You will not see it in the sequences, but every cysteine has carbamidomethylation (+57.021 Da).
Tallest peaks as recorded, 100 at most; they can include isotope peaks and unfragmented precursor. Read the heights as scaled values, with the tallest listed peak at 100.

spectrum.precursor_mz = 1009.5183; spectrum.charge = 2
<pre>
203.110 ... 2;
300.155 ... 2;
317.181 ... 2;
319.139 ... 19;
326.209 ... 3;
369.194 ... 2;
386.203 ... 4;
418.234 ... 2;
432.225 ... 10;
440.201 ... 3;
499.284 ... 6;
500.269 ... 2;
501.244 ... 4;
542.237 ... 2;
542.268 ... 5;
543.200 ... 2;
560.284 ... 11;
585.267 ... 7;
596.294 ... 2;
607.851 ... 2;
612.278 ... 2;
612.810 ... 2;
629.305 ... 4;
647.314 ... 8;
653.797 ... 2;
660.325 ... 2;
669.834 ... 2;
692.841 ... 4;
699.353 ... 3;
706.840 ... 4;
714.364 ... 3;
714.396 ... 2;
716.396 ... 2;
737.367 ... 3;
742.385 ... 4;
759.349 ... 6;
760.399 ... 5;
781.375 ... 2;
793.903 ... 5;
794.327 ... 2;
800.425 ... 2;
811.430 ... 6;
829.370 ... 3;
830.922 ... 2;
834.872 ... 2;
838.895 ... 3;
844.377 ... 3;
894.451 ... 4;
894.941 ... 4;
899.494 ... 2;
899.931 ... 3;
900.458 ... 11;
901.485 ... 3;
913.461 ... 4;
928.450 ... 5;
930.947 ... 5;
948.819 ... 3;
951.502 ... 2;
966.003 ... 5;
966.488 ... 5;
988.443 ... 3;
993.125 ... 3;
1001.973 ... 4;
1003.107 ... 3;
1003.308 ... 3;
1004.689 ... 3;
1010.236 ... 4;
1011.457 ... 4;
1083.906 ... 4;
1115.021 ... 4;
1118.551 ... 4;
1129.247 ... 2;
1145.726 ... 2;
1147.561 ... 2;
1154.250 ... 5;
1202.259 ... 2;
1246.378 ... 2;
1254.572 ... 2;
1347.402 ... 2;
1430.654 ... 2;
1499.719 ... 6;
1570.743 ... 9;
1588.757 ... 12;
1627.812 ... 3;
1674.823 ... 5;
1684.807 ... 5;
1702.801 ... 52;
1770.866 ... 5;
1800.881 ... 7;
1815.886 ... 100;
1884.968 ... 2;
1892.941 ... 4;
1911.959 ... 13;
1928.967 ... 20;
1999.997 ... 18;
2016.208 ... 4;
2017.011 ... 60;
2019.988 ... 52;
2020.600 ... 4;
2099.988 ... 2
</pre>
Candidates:
- NGFIQSLKDDPSQSANLLA - near certain
Modified residues: none; Chemical formula: C87H140N24O31; Calculated monoisotopic mass: 2017.0116 Da; Mass error: +5.2 ppm; Cleavages seen: 11 of 18; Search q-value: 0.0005; Protein match: Immunoglobulin G-binding protein A (spa, P38507); Specificity: one end was not made by the enzyme; Order not fixed by the main ion series: N1-F3, K8-D10, P11-S12, Q13-A15
Ions assigned:
1815.886 → b17
1702.801 → b16
1928.967 → b18
319.139 → b3
1911.959 → b18-NH3
1588.757 → b15
560.284 → b5
432.225 → b4
1570.743 → b15-H2O
647.314 → b6
585.267 → internal PSQSAN
1499.719 → b14-H2O
542.268 → b5-H2O
793.903 → y15²⁺
760.399 → b7
1118.551 → b10
629.305 → b6-H2O
386.203 → internal SANL
742.385 → b7-H2O
706.840 → b13-H2O²⁺
899.931 → b17-NH3²⁺
716.396 → y7

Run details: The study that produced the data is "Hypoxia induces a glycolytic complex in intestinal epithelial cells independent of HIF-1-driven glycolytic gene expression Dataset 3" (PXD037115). This one is from Homo sapiens. Proteolysis was carried out with trypsin. Acquisition instrument: Q Exactive. Peaks come from MaxQuant's processed lists, in which most multiply charged fragments are given as 1+.